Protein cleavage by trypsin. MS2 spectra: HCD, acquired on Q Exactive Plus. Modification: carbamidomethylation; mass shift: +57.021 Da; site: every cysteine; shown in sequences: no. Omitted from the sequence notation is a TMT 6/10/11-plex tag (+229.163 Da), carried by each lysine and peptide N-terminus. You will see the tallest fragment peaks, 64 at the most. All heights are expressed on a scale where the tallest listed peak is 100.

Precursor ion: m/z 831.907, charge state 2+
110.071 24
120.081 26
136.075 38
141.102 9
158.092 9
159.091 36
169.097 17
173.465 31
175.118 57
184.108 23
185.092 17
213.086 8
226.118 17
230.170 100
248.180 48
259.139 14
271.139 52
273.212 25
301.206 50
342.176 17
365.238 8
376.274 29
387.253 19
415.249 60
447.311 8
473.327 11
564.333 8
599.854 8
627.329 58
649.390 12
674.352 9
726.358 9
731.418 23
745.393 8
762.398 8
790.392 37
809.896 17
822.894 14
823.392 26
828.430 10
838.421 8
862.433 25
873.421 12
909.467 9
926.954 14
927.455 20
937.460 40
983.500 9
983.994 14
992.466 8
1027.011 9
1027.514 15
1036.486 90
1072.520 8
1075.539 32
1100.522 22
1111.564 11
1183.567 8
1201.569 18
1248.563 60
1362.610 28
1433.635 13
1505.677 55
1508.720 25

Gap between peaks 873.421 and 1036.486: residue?
It works out to 163.065, which fits tyrosine (Y) (residue mass 163.063).

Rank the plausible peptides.
ANPDYFYTWTR
Chance of being right: 99%

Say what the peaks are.
120.081 is immonium F | 136.075 is immonium Y | 158.092 is y1-NH3 | 159.091 is immonium W | 175.118 is y1 | 185.092 is PD-CO internal | 213.086 is PD internal | 230.170 is intact tag | 259.139 is y2-NH3 | 273.212 is a1 | 301.206 is b1 | 387.253 is a2 | 415.249 is b2 | 627.329 is b4 | 726.358 is y5 | 762.398 is a5 | 790.392 is b5 | 823.392 is p-NH3++ | 873.421 is y6 | 909.467 is a6 | 937.460 is b6 | 1036.486 is y7 | 1100.522 is b7 | 1183.567 is b8-H2O | 1201.569 is b8 | 1248.563 is y9 | 1362.610 is y10

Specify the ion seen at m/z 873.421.
The ion y6 accounts for m/z 873.421: the last 6 residues (FYTWTR), charge 1+.